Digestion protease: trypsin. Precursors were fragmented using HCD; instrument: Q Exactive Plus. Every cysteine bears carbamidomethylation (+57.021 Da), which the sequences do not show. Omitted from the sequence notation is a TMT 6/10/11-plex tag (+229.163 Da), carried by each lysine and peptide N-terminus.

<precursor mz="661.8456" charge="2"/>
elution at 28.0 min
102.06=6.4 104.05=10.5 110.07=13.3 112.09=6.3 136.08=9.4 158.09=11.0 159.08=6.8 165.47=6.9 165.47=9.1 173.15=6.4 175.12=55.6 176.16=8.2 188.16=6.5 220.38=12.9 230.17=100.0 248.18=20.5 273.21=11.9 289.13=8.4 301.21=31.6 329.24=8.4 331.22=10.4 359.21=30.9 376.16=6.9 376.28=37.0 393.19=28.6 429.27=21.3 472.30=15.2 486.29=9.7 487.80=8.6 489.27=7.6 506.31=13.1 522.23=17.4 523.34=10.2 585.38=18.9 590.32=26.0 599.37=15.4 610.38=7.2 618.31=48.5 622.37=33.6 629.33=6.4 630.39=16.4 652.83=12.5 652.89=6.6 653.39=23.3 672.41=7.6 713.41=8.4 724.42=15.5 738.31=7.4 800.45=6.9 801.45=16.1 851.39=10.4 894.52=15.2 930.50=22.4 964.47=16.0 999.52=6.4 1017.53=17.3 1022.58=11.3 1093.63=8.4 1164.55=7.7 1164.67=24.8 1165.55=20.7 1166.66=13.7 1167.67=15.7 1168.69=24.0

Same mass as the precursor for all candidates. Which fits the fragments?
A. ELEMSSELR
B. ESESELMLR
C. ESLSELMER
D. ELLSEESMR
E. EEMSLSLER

D
Series b and y, matched ions: 5 for A, 3 for B, 3 for C, 13 for D and 3 for E.

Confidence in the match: 99%
Ion assignments: 102.06 [Imm-E], 104.05 [Imm-M], 112.09 [Imm-R-NH3], 158.09 [y1-NH3], 175.12 [y1], 230.17 [cleaved tag], 289.13 [y2-NH3], 331.22 [a1], 359.21 [b1], 376.16 [y3-NH3], 393.19 [y3], 472.30 [b2], 522.23 [y4], 585.38 [b3], 652.83 [p-H2O 2+], 672.41 [b4], 738.31 [y6], 801.45 [b5], 851.39 [y7], 930.50 [b6], 964.47 [y8], 999.52 [b7-H2O], 1017.53 [b7]
Looks chimeric with: AQGINSFK, charge 2, m/z 661.90; its peaks: 376.28 [y1], 429.27 [b2], 486.29 [b3], 523.34 [y2], 599.37 [b4], 610.38 [y3], 713.41 [b5], 724.42 [y4], 800.45 [b6], 894.52 [y6], 1022.58 [y7]